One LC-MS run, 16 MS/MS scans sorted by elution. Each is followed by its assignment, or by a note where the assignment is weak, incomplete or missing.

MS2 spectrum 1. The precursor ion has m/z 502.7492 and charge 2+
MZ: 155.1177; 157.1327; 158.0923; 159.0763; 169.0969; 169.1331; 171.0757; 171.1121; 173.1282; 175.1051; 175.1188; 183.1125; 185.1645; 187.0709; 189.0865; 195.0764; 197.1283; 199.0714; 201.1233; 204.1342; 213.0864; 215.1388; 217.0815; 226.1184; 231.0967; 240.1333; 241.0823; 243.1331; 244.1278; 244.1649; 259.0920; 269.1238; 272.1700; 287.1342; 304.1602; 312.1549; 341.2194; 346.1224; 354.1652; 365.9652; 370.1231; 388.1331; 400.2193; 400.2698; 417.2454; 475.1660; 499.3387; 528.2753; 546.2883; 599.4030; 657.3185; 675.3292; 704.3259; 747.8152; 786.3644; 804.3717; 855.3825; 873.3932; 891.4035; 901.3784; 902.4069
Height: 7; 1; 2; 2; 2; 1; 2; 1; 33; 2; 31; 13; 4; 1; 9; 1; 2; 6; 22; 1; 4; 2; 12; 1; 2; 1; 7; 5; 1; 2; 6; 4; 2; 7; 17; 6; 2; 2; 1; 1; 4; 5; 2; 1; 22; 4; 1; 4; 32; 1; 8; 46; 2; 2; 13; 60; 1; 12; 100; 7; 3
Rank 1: unidentified
Neutral mass: 1003.484 Da

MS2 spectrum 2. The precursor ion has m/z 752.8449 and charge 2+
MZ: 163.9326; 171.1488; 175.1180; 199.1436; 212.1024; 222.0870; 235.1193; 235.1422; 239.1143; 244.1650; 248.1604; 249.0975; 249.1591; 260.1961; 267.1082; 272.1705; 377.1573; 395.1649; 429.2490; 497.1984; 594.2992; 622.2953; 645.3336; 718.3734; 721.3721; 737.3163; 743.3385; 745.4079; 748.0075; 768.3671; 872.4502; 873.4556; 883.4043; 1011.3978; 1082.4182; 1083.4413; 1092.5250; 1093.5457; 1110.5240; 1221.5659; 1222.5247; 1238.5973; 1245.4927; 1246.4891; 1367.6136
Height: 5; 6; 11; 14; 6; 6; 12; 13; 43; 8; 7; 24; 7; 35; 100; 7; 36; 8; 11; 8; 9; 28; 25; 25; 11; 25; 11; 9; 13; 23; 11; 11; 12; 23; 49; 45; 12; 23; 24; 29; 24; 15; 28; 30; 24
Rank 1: HEQNLDC[Propionamide]GGGYIK, probability 65%
Neutral mass: 1503.675 Da
Assignments: 239.1143: a2, 249.0975: b2-18, 260.1961: y2, 267.1082: b2, 377.1573: b3-18, 395.1649: b3, 594.2992: a5, 622.2953: b5, 737.3163: b6, 768.3671: y7, 883.4043: y8, 1082.4182: b10, 1092.5250: y10-18, 1110.5240: y10, 1221.5659: y11-17, 1238.5973: y11, 1245.4927: b11, 1246.4891: b11 iso1, 1367.6136: y12

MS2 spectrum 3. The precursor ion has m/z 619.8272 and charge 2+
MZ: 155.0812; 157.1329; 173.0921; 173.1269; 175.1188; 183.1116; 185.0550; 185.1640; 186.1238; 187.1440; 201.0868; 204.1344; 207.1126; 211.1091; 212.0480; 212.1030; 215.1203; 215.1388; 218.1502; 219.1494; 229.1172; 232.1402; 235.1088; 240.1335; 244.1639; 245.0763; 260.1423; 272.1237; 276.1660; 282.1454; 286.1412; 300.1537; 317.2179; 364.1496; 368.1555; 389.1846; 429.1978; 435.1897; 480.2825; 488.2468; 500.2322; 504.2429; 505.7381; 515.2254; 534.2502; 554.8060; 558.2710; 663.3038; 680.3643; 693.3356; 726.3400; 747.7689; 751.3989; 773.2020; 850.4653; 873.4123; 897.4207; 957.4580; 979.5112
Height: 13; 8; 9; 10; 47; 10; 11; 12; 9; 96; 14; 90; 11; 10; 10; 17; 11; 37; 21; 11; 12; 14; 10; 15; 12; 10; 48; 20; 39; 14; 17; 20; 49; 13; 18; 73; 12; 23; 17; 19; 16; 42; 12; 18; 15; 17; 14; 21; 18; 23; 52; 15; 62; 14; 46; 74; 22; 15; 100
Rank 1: MKEVAEAYLGK, probability 75%
Neutral mass: 1237.640 Da
Assignments: 186.1238: y2-18, 204.1344: y2, 260.1423: b2, 272.1237: AEA internal, 276.1660: y5^2+, 282.1454: EVA-18 internal, 300.1537: EVA internal, 317.2179: y3, 364.1496: EAY internal, 389.1846: b3, 429.1978: EVAE internal, 435.1897: AEAY internal, 480.2825: y4, 488.2468: b4, 680.3643: y6, 751.3989: y7, 850.4653: y8, 979.5112: y9

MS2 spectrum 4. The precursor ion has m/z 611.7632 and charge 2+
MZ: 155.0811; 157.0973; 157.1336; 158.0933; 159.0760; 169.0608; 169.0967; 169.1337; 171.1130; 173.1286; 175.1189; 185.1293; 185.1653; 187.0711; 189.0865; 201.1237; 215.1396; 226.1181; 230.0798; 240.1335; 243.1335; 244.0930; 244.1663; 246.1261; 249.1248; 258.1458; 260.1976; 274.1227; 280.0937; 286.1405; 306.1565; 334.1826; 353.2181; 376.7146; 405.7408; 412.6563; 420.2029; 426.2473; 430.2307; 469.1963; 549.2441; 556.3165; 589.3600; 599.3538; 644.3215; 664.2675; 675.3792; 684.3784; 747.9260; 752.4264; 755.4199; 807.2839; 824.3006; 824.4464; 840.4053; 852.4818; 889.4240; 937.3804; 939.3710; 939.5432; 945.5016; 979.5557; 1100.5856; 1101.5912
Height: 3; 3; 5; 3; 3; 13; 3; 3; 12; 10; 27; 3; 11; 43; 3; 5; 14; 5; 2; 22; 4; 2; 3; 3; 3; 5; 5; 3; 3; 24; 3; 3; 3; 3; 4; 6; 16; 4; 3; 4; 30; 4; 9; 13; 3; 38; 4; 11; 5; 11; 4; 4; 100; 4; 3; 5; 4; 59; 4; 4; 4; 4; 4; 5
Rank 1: EGVIC[Carbamidomethyl]DENMR, probability 75%
Neutral mass: 1221.512 Da
Assignments: 157.0973: GV internal, 158.0933: y1-17, 159.0760: a2, 169.0608: b2-18, 175.1189: y1, 187.0711: b2, 244.0930: EN internal, 246.1261: IC[Carbamidomethyl]-28 internal, 258.1458: a3, 274.1227: IC[Carbamidomethyl] internal, 286.1405: b3, 306.1565: y2, 412.6563: y6^2+, 420.2029: y3, 469.1963: y7^2+, 549.2441: y4, 664.2675: y5, 807.2839: y6-17, 824.3006: y6, 937.3804: y7

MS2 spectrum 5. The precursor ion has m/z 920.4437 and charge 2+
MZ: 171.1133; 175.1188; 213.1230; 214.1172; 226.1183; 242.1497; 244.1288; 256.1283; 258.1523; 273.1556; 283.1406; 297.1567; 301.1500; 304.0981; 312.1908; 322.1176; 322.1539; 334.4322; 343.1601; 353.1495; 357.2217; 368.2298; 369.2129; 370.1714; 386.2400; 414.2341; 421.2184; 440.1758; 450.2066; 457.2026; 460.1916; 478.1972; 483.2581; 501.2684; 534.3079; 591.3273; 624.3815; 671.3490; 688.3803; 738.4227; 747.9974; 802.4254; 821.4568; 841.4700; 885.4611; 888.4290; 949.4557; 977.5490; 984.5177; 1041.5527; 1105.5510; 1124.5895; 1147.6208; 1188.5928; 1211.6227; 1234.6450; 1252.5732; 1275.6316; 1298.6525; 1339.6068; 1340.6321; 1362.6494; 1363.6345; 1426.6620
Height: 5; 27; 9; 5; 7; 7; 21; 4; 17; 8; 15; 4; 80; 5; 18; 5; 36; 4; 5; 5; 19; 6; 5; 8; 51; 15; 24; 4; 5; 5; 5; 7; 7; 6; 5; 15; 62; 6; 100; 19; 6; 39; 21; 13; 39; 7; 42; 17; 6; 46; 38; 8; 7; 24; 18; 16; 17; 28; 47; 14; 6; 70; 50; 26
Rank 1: SGVGISSM[Dioxidation]GVMNPGLVM[Oxidation]R, probability 50% or SGVGISSMGVM[Dioxidation]NPGLVM[Oxidation]R, probability 35%
Neutral mass: 1838.873 Da
Assignments for the leading candidate: 175.1188: y1, 214.1172: GVG internal, 226.1183: b3-18, 244.1288: b3, 273.1556: a4, 283.1406: b4-18, 301.1500: b4, 322.1539: y2, 357.2217: y3-64, 386.2400: a5, 414.2341: b5, 421.2184: y3, 483.2581: b6-18, 501.2684: b6, 534.3079: y4, 591.3273: y5, 624.3815: y6-64, 671.3490: y6-17, 688.3803: y6, 738.4227: y7-64, 802.4254: y7, 1188.5928: y11-64, 1252.5732: y11, 1339.6068: y12, 1362.6494: y13-64, 1426.6620: y13

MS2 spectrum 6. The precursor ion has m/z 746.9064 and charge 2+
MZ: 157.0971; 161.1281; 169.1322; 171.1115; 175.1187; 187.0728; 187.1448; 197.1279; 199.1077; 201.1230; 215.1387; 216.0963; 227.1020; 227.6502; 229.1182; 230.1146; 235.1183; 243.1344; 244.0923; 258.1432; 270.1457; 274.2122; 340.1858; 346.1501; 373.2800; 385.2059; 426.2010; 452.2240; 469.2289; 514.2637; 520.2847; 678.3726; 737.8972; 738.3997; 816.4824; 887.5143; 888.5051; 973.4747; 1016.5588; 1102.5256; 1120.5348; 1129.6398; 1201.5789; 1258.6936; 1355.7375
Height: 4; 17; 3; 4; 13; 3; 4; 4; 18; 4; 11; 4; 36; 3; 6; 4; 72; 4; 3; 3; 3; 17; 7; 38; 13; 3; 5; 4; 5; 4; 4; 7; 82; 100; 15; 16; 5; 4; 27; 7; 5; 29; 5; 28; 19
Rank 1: unassigned
Neutral mass: 1491.798 Da

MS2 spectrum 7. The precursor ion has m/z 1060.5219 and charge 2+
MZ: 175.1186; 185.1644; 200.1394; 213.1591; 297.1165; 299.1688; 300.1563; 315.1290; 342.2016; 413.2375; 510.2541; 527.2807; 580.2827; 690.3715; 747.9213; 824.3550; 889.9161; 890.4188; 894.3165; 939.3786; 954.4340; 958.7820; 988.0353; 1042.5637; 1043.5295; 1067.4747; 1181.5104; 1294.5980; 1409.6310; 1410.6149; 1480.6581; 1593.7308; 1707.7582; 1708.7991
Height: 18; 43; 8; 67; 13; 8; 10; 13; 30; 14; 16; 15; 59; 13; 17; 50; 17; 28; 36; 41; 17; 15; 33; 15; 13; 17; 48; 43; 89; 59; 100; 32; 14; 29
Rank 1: no peptide assigned
Neutral mass: 2119.029 Da

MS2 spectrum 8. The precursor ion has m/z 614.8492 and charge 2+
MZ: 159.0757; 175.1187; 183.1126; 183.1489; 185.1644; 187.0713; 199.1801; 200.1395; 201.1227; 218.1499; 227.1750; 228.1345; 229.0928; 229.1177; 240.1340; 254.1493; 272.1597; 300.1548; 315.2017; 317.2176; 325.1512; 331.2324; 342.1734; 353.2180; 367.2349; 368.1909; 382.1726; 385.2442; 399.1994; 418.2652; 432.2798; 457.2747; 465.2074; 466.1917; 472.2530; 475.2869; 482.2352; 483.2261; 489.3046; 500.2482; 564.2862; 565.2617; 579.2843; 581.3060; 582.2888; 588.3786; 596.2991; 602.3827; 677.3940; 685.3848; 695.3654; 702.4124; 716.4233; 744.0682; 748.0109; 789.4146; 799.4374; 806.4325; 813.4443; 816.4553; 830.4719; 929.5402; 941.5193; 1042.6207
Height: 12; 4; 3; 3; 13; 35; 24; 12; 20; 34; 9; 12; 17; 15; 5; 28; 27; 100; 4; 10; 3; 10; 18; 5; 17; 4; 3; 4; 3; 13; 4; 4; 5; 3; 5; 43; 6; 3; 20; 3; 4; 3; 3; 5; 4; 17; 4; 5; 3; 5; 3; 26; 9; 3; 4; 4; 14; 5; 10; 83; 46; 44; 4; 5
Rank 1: ADLINNLGTVAK, probability 80% or ADLINNLGSIAK, probability 5%
Neutral mass: 1227.684 Da
Assignments for the leading candidate: 159.0757: a2, 187.0713: b2, 199.1801: LI-28 internal, 200.1395: y2-18, 201.1227: y2-17, 218.1499: y2, 227.1750: LI internal, 228.1345: IN internal, 229.0928: NN internal, 229.1177: DL internal, 272.1597: a3, 300.1548: b3, 317.2176: y3, 399.1994: NNLG internal, 418.2652: y4, 457.2747: y5-18, 475.2869: y5, 685.3848: y7-17, 702.4124: y7, 816.4553: y8, 929.5402: y9, 1042.6207: y10

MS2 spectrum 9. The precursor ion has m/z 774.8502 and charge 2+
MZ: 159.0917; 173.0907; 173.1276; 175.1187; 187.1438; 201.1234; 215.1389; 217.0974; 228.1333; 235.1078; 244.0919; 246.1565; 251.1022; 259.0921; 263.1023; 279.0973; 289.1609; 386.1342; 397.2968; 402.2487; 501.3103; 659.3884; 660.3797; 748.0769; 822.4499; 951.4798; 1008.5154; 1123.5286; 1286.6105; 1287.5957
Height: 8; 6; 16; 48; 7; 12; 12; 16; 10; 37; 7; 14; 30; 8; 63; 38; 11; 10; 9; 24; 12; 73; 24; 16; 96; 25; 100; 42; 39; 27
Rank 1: no peptide assigned
Neutral mass: 1547.686 Da

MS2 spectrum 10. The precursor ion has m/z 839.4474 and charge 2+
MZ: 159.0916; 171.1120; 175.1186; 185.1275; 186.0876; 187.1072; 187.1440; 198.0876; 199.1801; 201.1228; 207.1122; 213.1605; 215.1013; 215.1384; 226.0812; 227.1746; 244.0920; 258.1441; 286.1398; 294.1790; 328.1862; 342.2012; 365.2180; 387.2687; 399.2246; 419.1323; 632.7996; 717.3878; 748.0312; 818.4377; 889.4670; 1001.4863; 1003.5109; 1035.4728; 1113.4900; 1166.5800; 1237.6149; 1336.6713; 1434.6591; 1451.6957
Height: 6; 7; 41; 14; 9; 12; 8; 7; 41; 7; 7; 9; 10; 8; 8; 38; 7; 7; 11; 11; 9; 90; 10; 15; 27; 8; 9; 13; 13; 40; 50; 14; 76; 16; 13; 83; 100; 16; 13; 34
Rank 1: ILDVAYNATSNELVR, probability 75%
Neutral mass: 1676.880 Da
Assignments: 171.1120: VA internal, 175.1186: y1, 186.0876: NA internal, 187.1072: DV-28 internal, 199.1801: a2, 213.1605: LV internal, 215.1013: DV internal, 226.0812: NE-18 internal, 227.1746: b2, 244.0920: NE internal, 286.1398: DVA internal, 328.1862: LDV internal, 342.2012: b3, 387.2687: y3, 399.2246: LDVA internal, 717.3878: y6, 818.4377: y7, 889.4670: y8, 1003.5109: y9, 1166.5800: y10, 1237.6149: y11, 1336.6713: y12, 1434.6591: y13-17, 1451.6957: y13

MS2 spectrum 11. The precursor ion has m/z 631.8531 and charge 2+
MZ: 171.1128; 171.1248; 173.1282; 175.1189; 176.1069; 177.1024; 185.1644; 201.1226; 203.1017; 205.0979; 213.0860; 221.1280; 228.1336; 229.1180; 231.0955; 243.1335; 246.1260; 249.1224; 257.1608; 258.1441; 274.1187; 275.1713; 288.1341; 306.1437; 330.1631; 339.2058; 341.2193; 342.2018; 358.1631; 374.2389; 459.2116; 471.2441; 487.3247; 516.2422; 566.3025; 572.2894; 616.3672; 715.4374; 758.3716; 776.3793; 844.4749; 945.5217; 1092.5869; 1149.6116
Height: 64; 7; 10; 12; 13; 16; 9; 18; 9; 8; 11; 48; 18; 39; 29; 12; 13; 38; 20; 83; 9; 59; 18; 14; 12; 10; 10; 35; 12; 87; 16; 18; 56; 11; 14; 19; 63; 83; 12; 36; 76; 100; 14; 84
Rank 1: IGFSE[Methyl]VELVQK, probability 40%
Neutral mass: 1261.692 Da
Assignments: 171.1128: b2, 177.1024: GF-28 internal, 201.1226: VE-28 internal, 203.1017: SE[Methyl]-28 internal, 205.0979: GF internal, 213.0860: SE[Methyl]-18 internal, 228.1336: VQ internal, 229.1180: VE internal, 231.0955: SE[Methyl] internal, 243.1335: E[Methyl]V internal, 257.1608: y2-18, 258.1441: y2-17, 275.1713: y2, 330.1631: SE[Methyl]V internal, 341.2193: LVQ internal, 342.2018: VEL internal, 374.2389: y3, 459.2116: SE[Methyl]VE internal, 487.3247: y4, 566.3025: y10-18^2+, 616.3672: y5, 715.4374: y6, 758.3716: b7-18, 776.3793: b7, 945.5217: y8, 1092.5869: y9, 1149.6116: y10

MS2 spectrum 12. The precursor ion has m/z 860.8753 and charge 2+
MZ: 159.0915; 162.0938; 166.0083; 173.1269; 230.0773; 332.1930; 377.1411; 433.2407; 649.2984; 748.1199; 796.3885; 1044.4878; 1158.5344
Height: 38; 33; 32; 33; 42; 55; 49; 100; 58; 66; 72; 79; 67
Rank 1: GGDDAFNTFFSETGAGK, probability 90%
Calculated monoisotopic mass: 1719.7376 Da | Bonds covered: 6 of 16 | Neutral mass: 1719.736 Da
Assignments: 230.0773: b3, 332.1930: y4, 433.2407: y5, 796.3885: y8, 1044.4878: y10, 1158.5344: y11

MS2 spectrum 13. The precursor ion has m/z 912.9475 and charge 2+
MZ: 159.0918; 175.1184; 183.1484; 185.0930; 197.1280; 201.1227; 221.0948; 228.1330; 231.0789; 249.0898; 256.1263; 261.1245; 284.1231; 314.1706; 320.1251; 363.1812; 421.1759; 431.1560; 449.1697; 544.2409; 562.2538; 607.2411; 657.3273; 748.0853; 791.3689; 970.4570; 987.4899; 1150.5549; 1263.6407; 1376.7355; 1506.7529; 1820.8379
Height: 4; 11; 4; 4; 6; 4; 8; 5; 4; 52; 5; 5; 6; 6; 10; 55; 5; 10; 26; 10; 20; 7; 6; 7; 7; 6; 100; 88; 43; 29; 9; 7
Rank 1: M[Oxidation]TAELINPIAIEQGMR, carrying a sodium ion in place of a proton (+21.982 Da) at an undetermined site, probability 40%
Neutral mass: 1823.880 Da
Assignments: 175.1184: y1, 185.0930: b2-64, 221.0948: a2, 228.1330: IN internal, 231.0789: b2-18, 249.0898: b2, 256.1263: b3-64, 314.1706: AEL internal, 320.1251: b3, 363.1812: y3, 421.1759: a4, 431.1560: b4-18, 449.1697: b4, 544.2409: b5-18, 562.2538: b5, 657.3273: b6-18, 1150.5549: y10, 1263.6407: y11, 1376.7355: y12

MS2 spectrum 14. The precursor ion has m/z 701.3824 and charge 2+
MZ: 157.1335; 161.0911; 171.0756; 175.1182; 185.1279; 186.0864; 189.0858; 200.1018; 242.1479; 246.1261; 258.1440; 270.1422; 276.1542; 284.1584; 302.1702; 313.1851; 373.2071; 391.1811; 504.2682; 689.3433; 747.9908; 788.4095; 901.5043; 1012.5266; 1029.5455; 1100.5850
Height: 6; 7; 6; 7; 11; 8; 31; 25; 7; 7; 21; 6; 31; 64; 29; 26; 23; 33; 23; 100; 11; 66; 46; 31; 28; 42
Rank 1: unassigned
Neutral mass: 1400.750 Da

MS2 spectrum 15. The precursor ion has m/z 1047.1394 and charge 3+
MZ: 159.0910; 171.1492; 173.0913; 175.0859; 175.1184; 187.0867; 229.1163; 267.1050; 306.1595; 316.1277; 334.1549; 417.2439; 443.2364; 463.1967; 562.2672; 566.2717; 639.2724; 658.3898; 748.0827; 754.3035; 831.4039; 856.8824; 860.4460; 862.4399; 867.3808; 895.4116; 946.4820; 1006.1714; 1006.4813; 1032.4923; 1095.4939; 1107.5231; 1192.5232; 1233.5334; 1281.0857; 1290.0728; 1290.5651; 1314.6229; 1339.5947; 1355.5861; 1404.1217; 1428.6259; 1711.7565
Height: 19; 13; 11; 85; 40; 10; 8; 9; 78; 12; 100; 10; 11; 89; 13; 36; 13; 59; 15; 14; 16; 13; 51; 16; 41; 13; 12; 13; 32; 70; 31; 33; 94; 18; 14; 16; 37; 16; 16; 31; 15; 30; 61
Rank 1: FWEVM[Oxidation]SDEHGVDPTGTYHGDSDLQLER selected as M+3, probability 70% or FWEVMSDEHGVDP[Oxidation]TGTYHGDSDLQLER selected as M+3, probability 10% or FWEVMSDEHGVDPTGTYH[Oxidation]GDSDLQLER selected as M+3, probability 5% or FWEVMSDEH[Oxidation]GVDPTGTYHGDSDLQLER selected as M+3, probability 5%
Neutral mass: 3138.396 Da (M+3 peak)
Assignments for the leading candidate: 159.0910: Imm-W, 175.1184: y1, 229.1163: EV internal, 306.1595: a2, 316.1277: WE internal, 334.1549: b2, 417.2439: y3, 463.1967: b3, 562.2672: b4, 658.3898: y5, 860.4460: y7, 1032.4923: y9

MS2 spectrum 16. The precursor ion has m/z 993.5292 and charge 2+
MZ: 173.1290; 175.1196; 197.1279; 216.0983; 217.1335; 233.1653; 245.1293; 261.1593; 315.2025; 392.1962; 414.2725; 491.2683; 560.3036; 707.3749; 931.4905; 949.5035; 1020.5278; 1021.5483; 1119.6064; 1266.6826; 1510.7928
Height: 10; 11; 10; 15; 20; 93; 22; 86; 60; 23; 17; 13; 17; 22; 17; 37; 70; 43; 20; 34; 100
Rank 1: not identified
Neutral mass: 1985.044 Da

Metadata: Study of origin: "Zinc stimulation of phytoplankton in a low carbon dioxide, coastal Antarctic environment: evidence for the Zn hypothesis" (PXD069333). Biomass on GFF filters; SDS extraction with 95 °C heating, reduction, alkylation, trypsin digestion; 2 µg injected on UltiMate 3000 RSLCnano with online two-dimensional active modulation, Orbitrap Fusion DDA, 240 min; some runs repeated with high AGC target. Proteolysis: trypsin. Tandem mass spectra were obtained on Orbitrap Fusion.